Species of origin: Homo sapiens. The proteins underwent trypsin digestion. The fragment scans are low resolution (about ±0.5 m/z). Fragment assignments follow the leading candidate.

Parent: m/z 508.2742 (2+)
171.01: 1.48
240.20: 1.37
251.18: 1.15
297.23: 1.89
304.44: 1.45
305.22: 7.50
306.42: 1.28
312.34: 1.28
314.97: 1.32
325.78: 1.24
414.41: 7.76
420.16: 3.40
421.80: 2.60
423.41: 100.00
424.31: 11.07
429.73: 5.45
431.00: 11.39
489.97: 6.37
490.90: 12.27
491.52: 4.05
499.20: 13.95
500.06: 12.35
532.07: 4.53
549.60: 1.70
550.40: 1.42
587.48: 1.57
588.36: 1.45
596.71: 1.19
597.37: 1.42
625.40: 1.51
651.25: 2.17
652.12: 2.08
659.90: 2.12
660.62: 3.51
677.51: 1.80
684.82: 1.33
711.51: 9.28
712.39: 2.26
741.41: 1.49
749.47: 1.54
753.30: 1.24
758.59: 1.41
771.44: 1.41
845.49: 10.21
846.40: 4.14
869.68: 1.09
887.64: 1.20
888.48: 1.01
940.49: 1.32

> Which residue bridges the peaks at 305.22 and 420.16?
Gap of 114.94 observed, consistent with residue mass 115.03 for aspartate (D).

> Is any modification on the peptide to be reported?
No, none to report.

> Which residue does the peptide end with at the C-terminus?
That is lysine (K).

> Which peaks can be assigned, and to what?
{"305.22": "y3 +TGK", "420.16": "y4 +D", "845.49": "y8", "423.41": "y8++", "711.51": "b7", "414.41": "y8-H2O++", "499.20": "prec-H2O++", "712.39": "b7 iso1", "846.40": "y8 iso1"}

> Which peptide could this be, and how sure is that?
{"GLPAKEDTGK": "99%"}

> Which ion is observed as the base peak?
mz=423.41; ion=y8++; description=the last 8 residues (PAKEDTGK), charge 2+